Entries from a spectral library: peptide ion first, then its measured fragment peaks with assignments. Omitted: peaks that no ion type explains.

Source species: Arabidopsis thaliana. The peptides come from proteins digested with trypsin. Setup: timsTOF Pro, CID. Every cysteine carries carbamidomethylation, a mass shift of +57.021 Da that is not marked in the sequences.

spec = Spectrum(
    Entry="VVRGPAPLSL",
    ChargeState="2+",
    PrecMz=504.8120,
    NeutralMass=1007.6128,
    mz=[339.211, 355.243, 412.271, 429.272, 552.368, 580.363, 790.486, 810.485, 849.539, 877.529],
    ab=[8, 10, 4, 14, 44, 100, 34, 5, 5, 10],
    annotation=["b7^2", "b3", "b4", "y4", "a6", "b6", "b8", "y8", "a9", "b9"]
)
Certainty: 0.99